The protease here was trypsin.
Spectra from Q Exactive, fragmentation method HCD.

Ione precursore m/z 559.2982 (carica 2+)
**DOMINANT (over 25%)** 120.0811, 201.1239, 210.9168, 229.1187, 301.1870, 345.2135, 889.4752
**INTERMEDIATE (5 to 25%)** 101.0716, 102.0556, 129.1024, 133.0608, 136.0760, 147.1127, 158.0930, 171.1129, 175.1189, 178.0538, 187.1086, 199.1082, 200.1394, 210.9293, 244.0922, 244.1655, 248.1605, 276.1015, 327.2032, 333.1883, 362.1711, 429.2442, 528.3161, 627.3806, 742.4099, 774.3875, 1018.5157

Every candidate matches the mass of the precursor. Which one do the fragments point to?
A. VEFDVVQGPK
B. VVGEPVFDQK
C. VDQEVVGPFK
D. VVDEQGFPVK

The answer is A. Matching b and y ions: 10 for A, 2 for B, 2 for C and 2 for D.

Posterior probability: 0.99
Fragment matches: 101.0716 (Q immonium), 102.0556 (E immonium), 120.0811 (F immonium), 129.1024 (y1-18), 147.1127 (y1), 201.1239 (a2), 229.1187 (b2), 244.1655 (y2), 301.1870 (y3), 327.2032 (int. VVQ), 362.1711 (int. FDV), 429.2442 (y4), 528.3161 (y5), 627.3806 (y6), 742.4099 (y7), 889.4752 (y8), 1018.5157 (y9)